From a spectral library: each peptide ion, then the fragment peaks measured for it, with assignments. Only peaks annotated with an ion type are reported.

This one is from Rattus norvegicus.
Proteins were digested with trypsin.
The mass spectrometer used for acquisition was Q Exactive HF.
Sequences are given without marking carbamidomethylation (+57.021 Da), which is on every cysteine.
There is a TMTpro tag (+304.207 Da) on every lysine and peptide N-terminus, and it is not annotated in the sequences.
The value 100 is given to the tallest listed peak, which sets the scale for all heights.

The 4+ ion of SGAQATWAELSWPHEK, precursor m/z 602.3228
110.071	10	immonium H
155.082	2	int(AT-H2O)
159.092	53	immonium W
173.092	3	int(AT)
201.087	5	int(AE)
207.124	2	int(PH-CO)
235.119	9	int(PH)
258.124	3	int(WA)
260.140	4	int(TW-CO)
288.134	4	int(TW)
296.161	3	int(AEL-H2O)
305.215	6	intact tag
314.171	3	int(AEL)
387.167	4	int(WAE)
392.247	3	b(1)
401.205	3	int(AELS)
449.268	19	b(2)
451.320	27	y(1)
492.311	6	a(3)
520.305	42	b(3)
562.352	3	y(2)-H2O
580.363	24	y(2)
648.364	42	b(4)
691.409	2	a(5)
717.422	36	y(3)
719.402	25	b(5)
792.456	2	a(6)
796.466	4	y(4)-H2O
814.475	100	y(4)
820.449	3	b(6)
988.518	12	b(7)-H2O
1000.554	9	y(5)
1059.555	2	b(8)-H2O
1087.587	11	y(6)
1188.597	3	b(9)-H2O
1200.671	9	y(7)
1329.713	9	y(8)
1400.751	19	y(9)
1568.812	3	y(10)-H2O
1586.830	7	y(10)
1687.875	2	y(11)
Estimated probability: 0.99

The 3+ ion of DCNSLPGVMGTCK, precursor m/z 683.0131
155.082	38	int(PG)
159.076	2	int(GT)
189.069	2	int(MG)
254.150	33	int(PGV)
268.166	1	int(LPG)
272.104	2	int(MGT-H2O)
288.136	1	int(GVM)
290.117	2	int(MGT)
297.666	2	y(2)-NH3++
305.215	8	intact tag
356.703	3	y(3)++
385.191	5	int(PGVM)
420.241	14	b(1)
442.210	2	int(PGVMG)
450.734	3	y(5)++
451.320	33	y(1)
552.277	2	a(2)
580.272	10	b(2)
594.322	1	y(2)-NH3
611.351	46	y(2)
666.319	2	a(3)
694.315	24	b(3)
694.386	1	y(3)-H2O
712.398	17	y(3)
751.409	21	y(4)-H2O
753.352	19	a(4)
763.337	73	b(4)-H2O
769.420	56	y(4)
781.347	100	b(4)
866.436	27	a(5)
876.419	31	b(5)-H2O
882.450	13	y(5)-H2O
894.431	81	b(5)
900.460	33	y(5)
999.528	2	y(6)
1020.513	2	a(7)
1048.505	20	b(7)
1056.551	6	y(7)
1119.578	6	a(8)
1135.592	13	y(8)-H2O
1147.573	8	b(8)
1153.603	37	y(8)
1278.612	1	b(9)
Estimated probability: 0.99

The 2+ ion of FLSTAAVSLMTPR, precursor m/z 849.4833
120.081	11	immonium F
158.092	2	y(1)-NH3
175.119	5	y(1)
255.145	4	y(2)-NH3
272.172	3	y(2)
305.215	10	intact tag
424.288	4	a(1)
452.283	11	b(1)
565.367	5	b(2)
652.399	3	b(3)
704.377	2	y(6)
753.449	2	b(4)
803.448	2	y(7)
824.485	4	b(5)
874.482	3	y(8)
895.522	6	b(6)
945.520	4	y(9)
994.591	4	b(7)
1046.568	4	y(10)
1063.612	3	b(8)-H2O
1081.623	3	b(8)
1133.600	11	y(11)
1176.697	2	b(9)-H2O
1246.685	12	y(12)
1697.957	100	precursor
Estimated probability: 0.99